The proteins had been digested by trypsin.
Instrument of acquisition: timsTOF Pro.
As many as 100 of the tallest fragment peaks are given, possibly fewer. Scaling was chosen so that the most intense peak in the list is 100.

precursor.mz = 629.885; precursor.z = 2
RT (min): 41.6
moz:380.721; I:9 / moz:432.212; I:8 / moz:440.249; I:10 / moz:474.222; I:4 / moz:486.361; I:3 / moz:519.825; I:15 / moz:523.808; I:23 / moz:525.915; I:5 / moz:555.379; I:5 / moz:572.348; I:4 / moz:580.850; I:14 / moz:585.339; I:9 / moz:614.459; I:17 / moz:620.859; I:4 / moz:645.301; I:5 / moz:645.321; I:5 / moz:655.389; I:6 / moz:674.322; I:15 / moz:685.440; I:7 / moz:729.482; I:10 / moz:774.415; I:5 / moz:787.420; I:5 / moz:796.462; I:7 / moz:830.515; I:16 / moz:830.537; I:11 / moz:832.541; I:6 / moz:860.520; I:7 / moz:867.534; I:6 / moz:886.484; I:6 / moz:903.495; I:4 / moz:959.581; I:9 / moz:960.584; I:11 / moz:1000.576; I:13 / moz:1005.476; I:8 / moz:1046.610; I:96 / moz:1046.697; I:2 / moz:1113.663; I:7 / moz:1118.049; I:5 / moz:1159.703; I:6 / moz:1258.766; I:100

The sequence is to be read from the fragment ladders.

The precursor appears at m/z 629.885 with charge 2+; its neutral mass is 1257.755 Da.

Reading the y ions from the C-terminus, with water plus a proton (19.018) as the start:
y(n) 486.361: +467.343 = an unresolved gap
y(n) 614.459: +128.098 = K
y(n) 729.482: +115.023 = D
y(n) 830.537: +101.055 = T
y(n) 959.581: +129.044 = E
y(n) 1046.610: +87.029 = S
y(n) 1159.703: +113.093 = L/I
MH+ minus the last y ion: 99.06 = V

b series (read from the N-terminus; start 1.007, a proton):
b(n) 645.301: +644.294 = an unresolved gap
b(n) 886.484: +241.183 = a mass that would fit K + L/I
Last b ion to MH+ minus water: 354.27 = an unresolved gap

Joining the ladders at b 886.484 and y 486.361: 113.08 = L/I

What the steps support is VLSETDKL[gap 354.27]; they leave the rest open. L is written for L/I.

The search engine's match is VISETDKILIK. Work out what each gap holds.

LIK accounts for the 354.27 gap (calc. 354.263).
The peptide's calculated mass is 1257.754 Da.

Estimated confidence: confident
Labelled peaks: 474.222 -> int ETDK, 486.361 -> y4, 523.808 -> y9 2+, 614.459 -> y5, 645.301 -> b6, 729.482 -> y6, 830.537 -> y7, 886.484 -> b8, 959.581 -> y8, 1046.610 -> y9, 1159.703 -> y10, 1258.766 -> parent